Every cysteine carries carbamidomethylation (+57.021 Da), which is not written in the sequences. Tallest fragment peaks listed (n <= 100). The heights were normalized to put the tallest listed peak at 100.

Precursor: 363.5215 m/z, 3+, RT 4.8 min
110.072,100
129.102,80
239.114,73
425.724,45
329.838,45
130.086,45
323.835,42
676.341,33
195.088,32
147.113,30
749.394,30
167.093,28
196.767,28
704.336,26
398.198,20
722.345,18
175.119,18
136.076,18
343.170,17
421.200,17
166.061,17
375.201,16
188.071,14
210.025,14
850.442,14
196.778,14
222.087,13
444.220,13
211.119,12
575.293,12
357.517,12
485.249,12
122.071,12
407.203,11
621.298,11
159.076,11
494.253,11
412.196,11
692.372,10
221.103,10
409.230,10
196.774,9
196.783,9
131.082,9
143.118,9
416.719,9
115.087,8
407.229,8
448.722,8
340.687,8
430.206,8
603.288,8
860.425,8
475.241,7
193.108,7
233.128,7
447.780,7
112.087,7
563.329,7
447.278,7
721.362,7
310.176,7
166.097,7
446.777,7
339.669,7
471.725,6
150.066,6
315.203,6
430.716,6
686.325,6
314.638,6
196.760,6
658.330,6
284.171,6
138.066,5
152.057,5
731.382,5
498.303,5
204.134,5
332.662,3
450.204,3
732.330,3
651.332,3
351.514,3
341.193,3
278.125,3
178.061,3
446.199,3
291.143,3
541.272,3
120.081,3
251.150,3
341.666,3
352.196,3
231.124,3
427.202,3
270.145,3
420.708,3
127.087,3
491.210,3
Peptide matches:
- THTGERPYK	90%
Theoretical neutral mass: 1087.5411 Da
Precursor mass error: +1.5 ppm
Explained intensity: 49%
Cleavages seen: 8 of 8
Order not fixed by the main ion series: none
Ions assigned:
110.072	immonium H
112.087	immonium R-NH3
129.102	y1-H2O
130.086	y1-NH3
136.076	immonium Y
147.113	y1
211.119	a2
221.103	b2-H2O
239.114	b2
310.176	y2
329.838	y8^3+
332.662	b6-H2O^2+
341.666	b6^2+
343.170	int(GER)
357.517	prec-H2O^3+
375.201	y6^2+
407.229	y3
416.719	y7-H2O^2+
425.724	y7^2+
444.220	int(TGER)
471.725	b8^2+
485.249	y8-H2O^2+
494.253	y8^2+
563.329	y4
692.372	y5
731.382	y6-H2O
749.394	y6
850.442	y7

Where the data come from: In terms of species, the sample is from Homo sapiens. The study maps arginine methylation sites across the human proteome in HEK293 cells. Methyl-arginine peptides were enriched from lysates prepared with guanidine hydrochloride or RIPA buffer in two experiments, each fractionated into 14 fractions. SILAC experiments compared knockdown of PRMT1, PRMT4 or PRMT5, or treatment with an EPZ PRMT inhibitor, against control cells at proteome and methyl-peptide level. Sample conditions: strain: HEK293; material: cells; fraction: 11. Proteins were digested with trypsin. Peptide fragmentation: HCD.